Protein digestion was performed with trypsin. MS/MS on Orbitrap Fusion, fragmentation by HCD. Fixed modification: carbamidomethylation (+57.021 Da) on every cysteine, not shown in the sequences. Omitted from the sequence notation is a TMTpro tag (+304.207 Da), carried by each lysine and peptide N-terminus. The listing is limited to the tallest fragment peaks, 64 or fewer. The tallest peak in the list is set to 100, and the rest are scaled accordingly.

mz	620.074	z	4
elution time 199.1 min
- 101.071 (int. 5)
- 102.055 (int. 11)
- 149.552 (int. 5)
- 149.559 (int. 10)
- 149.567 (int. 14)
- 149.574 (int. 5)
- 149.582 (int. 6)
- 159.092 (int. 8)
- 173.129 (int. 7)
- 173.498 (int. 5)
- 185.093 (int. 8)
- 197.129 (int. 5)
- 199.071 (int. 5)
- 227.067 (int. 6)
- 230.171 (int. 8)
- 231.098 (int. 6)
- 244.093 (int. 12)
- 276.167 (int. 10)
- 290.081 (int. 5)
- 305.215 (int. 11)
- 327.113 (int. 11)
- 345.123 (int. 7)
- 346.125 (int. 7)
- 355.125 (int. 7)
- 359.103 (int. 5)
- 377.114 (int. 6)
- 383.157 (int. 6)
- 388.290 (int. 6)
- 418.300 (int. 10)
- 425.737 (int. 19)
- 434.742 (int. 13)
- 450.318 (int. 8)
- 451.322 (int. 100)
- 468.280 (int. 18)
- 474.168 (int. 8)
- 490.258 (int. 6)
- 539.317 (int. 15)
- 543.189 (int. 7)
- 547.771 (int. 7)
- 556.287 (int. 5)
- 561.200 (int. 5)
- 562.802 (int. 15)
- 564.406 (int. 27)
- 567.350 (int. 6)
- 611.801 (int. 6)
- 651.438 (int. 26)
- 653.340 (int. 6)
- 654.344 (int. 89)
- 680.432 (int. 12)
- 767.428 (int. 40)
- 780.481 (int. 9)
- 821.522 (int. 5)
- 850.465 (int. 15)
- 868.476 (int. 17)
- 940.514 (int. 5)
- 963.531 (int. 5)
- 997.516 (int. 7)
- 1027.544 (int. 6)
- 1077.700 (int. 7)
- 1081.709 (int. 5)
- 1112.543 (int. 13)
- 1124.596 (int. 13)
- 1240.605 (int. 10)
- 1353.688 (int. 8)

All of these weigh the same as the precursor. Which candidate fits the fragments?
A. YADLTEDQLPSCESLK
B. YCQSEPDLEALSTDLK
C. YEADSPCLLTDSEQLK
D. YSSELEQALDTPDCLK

Answer A: YADLTEDQLPSCESLK.

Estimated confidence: high, 99%
Ions assigned: 101.071 [Imm-Q], 102.055 [Imm-E], 185.093 [int. PS], 231.098 [int. TE], 244.093 [int. DQ], 290.081 [int. CE], 305.215 [intact tag], 327.113 [int. PSC-H2O], 345.123 [int. PSC], 346.125 [int. TED], 359.103 [int. SCE-H2O], 377.114 [int. SCE], 451.322 [y1], 468.280 [b1], 474.168 [int. PSCE], 539.317 [b2], 561.200 [int. PSCES], 562.802 [y7++], 564.406 [y2], 651.438 [y3], 654.344 [b3], 767.428 [b4], 780.481 [y4], 850.465 [b5-H2O], 868.476 [b5], 940.514 [y5], 997.516 [b6], 1027.544 [y6], 1112.543 [b7], 1124.596 [y7], 1240.605 [b8], 1353.688 [b9]